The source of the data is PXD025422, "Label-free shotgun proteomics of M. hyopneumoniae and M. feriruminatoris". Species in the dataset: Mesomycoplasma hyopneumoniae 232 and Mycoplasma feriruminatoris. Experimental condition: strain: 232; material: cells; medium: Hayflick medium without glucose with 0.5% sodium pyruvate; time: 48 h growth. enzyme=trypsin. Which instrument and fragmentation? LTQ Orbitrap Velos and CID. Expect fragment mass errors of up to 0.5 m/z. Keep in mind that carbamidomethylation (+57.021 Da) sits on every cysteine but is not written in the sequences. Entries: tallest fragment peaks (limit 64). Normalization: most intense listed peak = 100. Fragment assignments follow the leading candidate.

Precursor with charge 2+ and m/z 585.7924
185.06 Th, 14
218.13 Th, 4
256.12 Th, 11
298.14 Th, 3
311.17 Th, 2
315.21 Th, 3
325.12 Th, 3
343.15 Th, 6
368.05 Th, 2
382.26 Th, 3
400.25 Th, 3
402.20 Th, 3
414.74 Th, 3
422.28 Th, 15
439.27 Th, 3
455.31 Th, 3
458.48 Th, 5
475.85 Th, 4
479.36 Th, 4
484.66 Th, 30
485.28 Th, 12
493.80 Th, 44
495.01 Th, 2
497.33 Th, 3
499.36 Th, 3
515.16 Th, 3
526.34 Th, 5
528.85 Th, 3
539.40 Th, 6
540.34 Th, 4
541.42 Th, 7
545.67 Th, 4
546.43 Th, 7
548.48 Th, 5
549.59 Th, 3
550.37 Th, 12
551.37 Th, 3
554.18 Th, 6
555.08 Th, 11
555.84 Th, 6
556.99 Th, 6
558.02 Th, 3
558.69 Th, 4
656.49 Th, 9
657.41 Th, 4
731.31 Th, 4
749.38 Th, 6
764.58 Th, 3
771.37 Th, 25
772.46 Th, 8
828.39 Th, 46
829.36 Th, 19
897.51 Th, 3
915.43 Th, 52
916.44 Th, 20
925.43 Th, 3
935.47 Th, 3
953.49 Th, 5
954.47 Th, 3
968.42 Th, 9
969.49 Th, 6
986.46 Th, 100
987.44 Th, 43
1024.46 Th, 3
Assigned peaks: y10 (986.46); y9 (915.43); y8 (828.39); y10 2+ (493.80); y10 isotope (987.44); y10-H2O 2+ (484.66); y7 (771.37); y9 isotope (916.44); y8 isotope (829.36); y4 (422.28); b2 (185.06); y11 2+ (550.37); b3 (256.12); y10-H2O (968.42); y6 (656.49); y7 isotope (772.46); b8 (749.38); b4 (343.15); b10 (953.49); b8-H2O (731.31); y2 (218.13); y6 isotope (657.41); b5 (400.25); b10 isotope (954.47); y8 2+ (414.74); y9-H2O (897.51); b6-H2O (497.33); a4 (315.21); b11 (1024.46); a10 (925.43); b5-H2O (382.26); b4-H2O (325.12); b6 (515.16); b10-H2O (935.47)
First choice: AIASGN[Deamidated]AYGFAK (prob. 99%)
Chemical formula: C53H79N13O17; Monoisotopic mass: 1169.5717 Da; Precursor error: -1.2 ppm; Intensity explained: 79%; Bond coverage: 9 of 11; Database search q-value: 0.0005; Protein: Dihydrolipoyl dehydrogenase (pdhD, Q600F1); Organism: Mesomycoplasma hyopneumoniae; Residues the ladder does not order: A7-Y8, G9-F10